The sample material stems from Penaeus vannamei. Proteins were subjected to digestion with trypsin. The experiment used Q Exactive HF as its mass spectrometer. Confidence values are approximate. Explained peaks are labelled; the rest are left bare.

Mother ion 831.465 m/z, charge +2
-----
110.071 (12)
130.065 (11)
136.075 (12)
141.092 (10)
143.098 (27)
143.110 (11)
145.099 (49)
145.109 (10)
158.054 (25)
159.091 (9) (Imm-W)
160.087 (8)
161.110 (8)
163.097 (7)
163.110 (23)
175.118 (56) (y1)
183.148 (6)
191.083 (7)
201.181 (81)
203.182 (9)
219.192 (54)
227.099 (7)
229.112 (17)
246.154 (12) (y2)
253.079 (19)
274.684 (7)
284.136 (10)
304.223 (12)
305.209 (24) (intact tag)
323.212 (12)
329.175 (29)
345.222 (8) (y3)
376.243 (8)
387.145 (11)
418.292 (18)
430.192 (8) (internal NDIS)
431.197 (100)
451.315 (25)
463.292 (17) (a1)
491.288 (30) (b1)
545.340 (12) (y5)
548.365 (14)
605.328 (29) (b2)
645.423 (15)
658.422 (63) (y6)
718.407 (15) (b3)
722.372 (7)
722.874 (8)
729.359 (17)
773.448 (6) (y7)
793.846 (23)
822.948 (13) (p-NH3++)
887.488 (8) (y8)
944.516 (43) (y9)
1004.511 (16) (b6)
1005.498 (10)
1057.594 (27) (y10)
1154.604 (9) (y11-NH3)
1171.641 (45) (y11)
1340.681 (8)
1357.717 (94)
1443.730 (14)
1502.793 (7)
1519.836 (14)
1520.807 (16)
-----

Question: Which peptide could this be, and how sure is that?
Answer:
1. (+304.21)-WNLGNDISLVAR [99%]